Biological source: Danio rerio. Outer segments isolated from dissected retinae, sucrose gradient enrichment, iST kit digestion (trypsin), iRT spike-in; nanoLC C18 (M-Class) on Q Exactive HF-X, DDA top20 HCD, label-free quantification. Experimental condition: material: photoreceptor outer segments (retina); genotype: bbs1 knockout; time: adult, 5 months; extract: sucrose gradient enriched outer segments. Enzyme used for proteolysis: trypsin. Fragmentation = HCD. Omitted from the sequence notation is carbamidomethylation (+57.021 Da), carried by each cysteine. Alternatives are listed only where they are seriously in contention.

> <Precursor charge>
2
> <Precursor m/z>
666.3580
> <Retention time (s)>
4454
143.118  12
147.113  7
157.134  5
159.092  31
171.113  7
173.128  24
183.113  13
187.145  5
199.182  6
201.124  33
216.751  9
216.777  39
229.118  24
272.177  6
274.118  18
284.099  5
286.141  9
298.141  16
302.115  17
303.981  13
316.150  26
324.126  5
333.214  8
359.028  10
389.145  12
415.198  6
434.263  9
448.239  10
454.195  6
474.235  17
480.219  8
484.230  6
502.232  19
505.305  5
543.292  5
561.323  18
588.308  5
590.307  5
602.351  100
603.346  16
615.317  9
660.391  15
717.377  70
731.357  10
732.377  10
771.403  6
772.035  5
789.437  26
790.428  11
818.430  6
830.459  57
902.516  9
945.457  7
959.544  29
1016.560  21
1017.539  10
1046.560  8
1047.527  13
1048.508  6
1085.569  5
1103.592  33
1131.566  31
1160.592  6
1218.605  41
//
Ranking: {"LDGSGLEVLDSVK": "99%"}
Modified residues: none; Theoretical neutral mass: 1330.6980 Da; Precursor error: +2.6 ppm; Share of listed intensity explained: 31%; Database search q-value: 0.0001; From protein: Prolow-density lipoprotein receptor-related protein 1 isoform X1 (lrp1aa, A0AC58GRC7); Protein positions: 1794-1806; Observed mass: 1330.701 Da; Order not shown by the fragments: S11-V12
Peaks accounted for: y1 147.113; a2 201.124; b2 229.118; b3 286.141; internal LDS-H2O 298.141; internal LDS 316.150; y3 333.214; y4 448.239; y11-H2O²⁺ 543.292; y5 561.323; y6 660.391; y7 789.437; y8 902.516; y9 959.544; y10 1046.560; y11-H2O 1085.569; y11 1103.592; y12 1218.605